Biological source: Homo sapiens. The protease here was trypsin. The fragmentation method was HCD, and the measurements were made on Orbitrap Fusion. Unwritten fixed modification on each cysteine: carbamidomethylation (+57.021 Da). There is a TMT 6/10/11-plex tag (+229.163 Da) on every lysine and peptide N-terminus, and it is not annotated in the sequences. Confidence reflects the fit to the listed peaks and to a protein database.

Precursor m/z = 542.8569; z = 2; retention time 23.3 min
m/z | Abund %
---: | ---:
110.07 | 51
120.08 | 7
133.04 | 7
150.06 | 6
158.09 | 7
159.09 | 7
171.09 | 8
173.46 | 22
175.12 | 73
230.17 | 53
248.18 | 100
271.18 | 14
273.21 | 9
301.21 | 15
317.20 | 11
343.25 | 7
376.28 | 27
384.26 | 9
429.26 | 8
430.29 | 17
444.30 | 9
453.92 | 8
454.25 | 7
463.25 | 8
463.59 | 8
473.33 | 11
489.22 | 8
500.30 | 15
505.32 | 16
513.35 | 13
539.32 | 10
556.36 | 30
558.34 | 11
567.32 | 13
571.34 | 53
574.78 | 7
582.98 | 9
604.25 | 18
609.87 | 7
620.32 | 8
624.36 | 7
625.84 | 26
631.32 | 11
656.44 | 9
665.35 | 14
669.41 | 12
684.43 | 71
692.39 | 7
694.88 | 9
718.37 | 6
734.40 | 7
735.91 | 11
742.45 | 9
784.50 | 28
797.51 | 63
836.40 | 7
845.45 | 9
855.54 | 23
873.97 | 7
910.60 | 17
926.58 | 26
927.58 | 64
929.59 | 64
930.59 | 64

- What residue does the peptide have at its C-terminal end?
  Arginine (R).

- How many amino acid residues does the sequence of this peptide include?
  Residues: 9.

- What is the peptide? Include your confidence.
  AGAAAILIR
Match probability: 0.99

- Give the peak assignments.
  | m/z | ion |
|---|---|
| 175.12 | y1 |
| 784.50 | y8 |
| 301.21 | b1 |
| 429.26 | b3 |
| 500.30 | b4 |
| 571.34 | b5 |
| 684.43 | b6 |
| 797.51 | b7 |
| 910.60 | b8 |
| 158.09 | y1-NH3 |
| 271.18 | y2-NH3 |
| 384.26 | y3-NH3 |
| 273.21 | a1 |
| 230.17 | cleaved tag |

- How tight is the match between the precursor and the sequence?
  Since the calculated m/z is 542.8556, the error works out to +2.3 ppm.

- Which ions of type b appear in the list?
  b1, b3, b4, b5, b6, b7 and b8.

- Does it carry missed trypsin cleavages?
  No site was missed.

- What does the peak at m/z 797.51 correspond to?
  The ion b7 accounts for m/z 797.51: the first 7 residues (AGAAAIL), charge 1+.